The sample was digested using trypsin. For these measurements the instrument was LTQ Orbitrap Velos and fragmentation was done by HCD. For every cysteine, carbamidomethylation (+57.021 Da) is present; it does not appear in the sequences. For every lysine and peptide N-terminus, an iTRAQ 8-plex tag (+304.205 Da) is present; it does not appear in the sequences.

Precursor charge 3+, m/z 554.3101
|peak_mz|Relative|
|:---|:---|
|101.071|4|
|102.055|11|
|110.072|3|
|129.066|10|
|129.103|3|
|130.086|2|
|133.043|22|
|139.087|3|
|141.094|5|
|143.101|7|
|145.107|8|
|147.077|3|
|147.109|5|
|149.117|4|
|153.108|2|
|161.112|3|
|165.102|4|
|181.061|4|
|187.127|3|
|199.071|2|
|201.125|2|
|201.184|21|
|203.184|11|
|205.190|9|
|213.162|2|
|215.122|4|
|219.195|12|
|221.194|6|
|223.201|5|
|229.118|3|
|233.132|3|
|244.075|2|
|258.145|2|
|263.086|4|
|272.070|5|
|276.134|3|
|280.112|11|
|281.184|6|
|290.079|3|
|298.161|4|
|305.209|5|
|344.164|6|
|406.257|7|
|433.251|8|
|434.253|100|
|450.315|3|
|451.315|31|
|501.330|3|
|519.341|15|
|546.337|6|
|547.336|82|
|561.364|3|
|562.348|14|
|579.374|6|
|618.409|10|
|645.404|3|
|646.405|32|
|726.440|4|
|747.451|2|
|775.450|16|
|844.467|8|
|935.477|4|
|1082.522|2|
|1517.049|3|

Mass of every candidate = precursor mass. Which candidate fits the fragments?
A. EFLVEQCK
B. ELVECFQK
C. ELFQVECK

Answer: B
Matches among the b and y ions: 2 for A, 8 for B and 3 for C.

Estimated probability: 99%
Identified fragments:
451.315	y1+ +K
579.374	y2+ +Q
726.440	y3+ +F
434.253	b1+ +E
547.336	b2+ +L
646.405	b3+ +V
775.450	b4+ +E
935.477	b5+ +C
561.364	y2-H2O+
562.348	y2-NH3+
406.257	a1+
519.341	a2+
618.409	a3+
747.451	a4+
201.125	int(VE-CO)
213.162	int(LV)
229.118	int(VE)
272.070	int(EC-H2O)
276.134	int(FQ)
290.079	int(EC)
101.071	immonium Q
102.055	immonium E
133.043	immonium C(cam)
305.209	whole tag